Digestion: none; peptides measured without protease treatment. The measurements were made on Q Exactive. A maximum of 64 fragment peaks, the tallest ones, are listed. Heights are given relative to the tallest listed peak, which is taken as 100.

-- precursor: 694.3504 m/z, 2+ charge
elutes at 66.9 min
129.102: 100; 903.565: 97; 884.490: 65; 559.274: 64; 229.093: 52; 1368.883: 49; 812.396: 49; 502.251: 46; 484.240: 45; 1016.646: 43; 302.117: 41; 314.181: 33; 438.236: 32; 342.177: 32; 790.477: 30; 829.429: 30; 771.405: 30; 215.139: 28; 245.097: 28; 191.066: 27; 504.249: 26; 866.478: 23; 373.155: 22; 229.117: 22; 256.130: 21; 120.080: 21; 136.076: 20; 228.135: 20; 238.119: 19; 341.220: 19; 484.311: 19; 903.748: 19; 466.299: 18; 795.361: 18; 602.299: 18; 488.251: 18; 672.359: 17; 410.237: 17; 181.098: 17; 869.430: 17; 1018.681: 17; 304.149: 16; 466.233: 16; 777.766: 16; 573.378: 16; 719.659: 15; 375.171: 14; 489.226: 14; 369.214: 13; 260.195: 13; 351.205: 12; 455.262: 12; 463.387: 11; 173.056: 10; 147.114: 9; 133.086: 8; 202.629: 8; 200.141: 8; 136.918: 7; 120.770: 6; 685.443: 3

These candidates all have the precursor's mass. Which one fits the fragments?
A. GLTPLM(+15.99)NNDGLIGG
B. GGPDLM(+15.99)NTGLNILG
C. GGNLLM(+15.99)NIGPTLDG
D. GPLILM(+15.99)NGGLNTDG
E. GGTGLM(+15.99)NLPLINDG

Choice C (GGNLLM(+15.99)NIGPTLDG).

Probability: 99%
Peaks accounted for: 173.056 -> y2-H2O; 191.066 -> y2; 229.093 -> b3; 238.119 -> int GPT-H2O; 256.130 -> int GPT; 304.149 -> y3; 314.181 -> a4; 341.220 -> int NLL; 342.177 -> b4; 369.214 -> int IGPT; 375.171 -> int LM(+15.99)N; 438.236 -> b5-NH3; 455.262 -> b5; 484.240 -> y5-H2O; 488.251 -> int NLLM(+15.99); 502.251 -> y5; 559.274 -> y6; 602.299 -> b6; 672.359 -> y7; 812.396 -> b8-NH3; 829.429 -> b8